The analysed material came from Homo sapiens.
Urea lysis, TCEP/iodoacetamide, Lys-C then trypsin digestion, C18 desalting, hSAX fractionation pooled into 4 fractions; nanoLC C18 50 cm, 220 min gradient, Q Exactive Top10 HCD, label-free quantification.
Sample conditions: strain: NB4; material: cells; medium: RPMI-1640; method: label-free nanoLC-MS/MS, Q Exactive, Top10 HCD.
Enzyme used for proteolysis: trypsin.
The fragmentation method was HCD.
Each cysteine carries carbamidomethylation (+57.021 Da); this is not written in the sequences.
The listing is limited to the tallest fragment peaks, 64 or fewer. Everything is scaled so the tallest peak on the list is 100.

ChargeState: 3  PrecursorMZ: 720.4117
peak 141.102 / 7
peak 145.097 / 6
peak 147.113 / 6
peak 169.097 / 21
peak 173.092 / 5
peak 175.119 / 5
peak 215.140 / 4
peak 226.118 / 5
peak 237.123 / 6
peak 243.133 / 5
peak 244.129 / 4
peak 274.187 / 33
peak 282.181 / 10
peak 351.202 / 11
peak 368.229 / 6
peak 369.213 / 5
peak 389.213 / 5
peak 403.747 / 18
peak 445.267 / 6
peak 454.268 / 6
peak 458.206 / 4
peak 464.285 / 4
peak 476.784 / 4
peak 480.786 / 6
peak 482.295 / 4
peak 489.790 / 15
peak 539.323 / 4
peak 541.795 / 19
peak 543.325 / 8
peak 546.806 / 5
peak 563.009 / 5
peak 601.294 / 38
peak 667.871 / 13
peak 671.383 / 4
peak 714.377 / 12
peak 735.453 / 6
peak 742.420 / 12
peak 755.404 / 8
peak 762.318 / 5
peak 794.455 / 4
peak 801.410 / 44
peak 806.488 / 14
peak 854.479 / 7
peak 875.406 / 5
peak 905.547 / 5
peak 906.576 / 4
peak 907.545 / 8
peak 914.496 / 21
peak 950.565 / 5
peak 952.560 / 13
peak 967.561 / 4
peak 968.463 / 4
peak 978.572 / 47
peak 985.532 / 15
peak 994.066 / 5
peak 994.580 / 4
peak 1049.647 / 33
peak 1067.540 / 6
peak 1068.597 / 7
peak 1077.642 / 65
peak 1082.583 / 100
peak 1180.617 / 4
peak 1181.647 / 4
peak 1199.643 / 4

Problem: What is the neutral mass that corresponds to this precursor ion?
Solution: It comes to 2158.213 Da, via (m/z − 1.00728) × 3.

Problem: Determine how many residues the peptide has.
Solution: 21 residues long.

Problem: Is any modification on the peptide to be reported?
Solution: No.

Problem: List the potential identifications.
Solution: {"TAPARVPTLAVPAISLPDDVR": "high"}

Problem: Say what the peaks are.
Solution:
  1082.583 y10
  1077.642 b11
  978.572 b10
  801.410 y7
  601.294 y5
  1049.647 a11
  274.187 y2
  169.097 int. AP
  914.496 y8
  541.795 y10²⁺
  489.790 b10²⁺
  985.532 y9
  714.377 y6
  282.181 int. PAI
  907.545 b9
  141.102 int. AP-CO
  454.268 b9²⁺
  480.786 b10-H2O²⁺
  145.097 a2
  445.267 b9-H2O²⁺
  369.213 int. PAIS
  994.066 y19²⁺
  175.119 y1
  389.213 y3
  173.092 b2
  794.455 b8
  215.140 int. TL
  1181.647 y11
  539.323 b11²⁺
  482.295 int. PTLAV

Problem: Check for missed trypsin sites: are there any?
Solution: The missed-cleavage count is 1, with no cut after R5.

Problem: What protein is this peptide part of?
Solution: DNA (cytosine-5)-methyltransferase 1 (DNMT1, P26358), residues 5 to 25.

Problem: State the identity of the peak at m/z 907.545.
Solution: Peak m/z 907.545 -> b9: the first 9 residues (TAPARVPTL), charge 1+.

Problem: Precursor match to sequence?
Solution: Error +1.0 ppm vs. calculated m/z 720.4109.